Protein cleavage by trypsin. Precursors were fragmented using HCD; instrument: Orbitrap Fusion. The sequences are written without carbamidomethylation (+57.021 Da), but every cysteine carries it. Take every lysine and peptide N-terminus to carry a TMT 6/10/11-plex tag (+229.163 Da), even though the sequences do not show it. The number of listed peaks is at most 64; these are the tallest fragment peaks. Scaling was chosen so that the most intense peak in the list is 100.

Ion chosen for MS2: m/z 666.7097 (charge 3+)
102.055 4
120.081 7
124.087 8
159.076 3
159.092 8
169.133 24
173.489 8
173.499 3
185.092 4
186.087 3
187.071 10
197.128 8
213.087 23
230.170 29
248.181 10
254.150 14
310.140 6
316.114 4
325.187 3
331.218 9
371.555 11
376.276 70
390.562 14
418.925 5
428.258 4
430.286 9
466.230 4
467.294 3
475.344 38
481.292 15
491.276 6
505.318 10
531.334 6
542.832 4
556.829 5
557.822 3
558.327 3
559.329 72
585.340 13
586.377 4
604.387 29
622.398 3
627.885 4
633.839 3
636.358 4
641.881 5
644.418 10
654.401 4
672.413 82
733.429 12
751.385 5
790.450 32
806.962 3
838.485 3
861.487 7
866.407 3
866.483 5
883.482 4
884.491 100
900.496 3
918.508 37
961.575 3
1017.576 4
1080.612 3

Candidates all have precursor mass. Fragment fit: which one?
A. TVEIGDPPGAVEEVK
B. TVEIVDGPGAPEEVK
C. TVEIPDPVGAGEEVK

Candidate C.

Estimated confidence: 99%
Assigned peaks:
  376.276 y1
  475.344 y2
  604.387 y3
  733.429 y4
  790.450 y5
  861.487 y6
  918.508 y7
  1017.576 y8
  557.822 y9(2+)
  331.218 b1
  430.286 b2
  559.329 b3
  672.413 b4
  884.491 b6
  1080.612 b8
  586.377 y3-H2O
  900.496 y7-H2O
  654.401 b4-H2O
  866.483 b6-H2O
  531.334 a3
  644.418 a4
  159.076 internal GE-CO
  169.133 internal PV-CO
  185.092 internal PD-CO
  186.087 internal GAG
  187.071 internal GE
  197.128 internal PV
  213.087 internal PD
  254.150 internal PVG
  310.140 internal PDP
  316.114 internal GEE
  325.187 internal PVGA
  466.230 internal PDPVG
  102.055 Imm-E
  230.170 tag ion
  558.327 y9(2+) isotope